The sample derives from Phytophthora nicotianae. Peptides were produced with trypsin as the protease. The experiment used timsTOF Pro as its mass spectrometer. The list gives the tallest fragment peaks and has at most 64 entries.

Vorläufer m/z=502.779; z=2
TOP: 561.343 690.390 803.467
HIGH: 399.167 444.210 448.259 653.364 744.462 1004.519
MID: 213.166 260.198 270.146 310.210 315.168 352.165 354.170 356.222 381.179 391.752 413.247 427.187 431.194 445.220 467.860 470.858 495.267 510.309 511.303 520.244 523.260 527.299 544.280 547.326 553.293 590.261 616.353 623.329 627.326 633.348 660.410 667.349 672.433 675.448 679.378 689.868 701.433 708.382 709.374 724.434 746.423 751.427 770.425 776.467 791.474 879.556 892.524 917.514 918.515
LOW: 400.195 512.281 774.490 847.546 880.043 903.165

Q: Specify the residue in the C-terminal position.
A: The residue is lysine (K).

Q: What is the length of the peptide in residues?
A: The peptide is 9 residues long.

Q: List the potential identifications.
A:
- SNLELGMLK, probability 0.99

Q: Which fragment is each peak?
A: 260.198 [y2], 448.259 [y4], 561.343 [y5], 690.390 [y6], 803.467 [y7], 917.514 [y8], 315.168 [b3], 444.210 [b4], 427.187 [b4-NH3], 431.194 [int(ELGM)]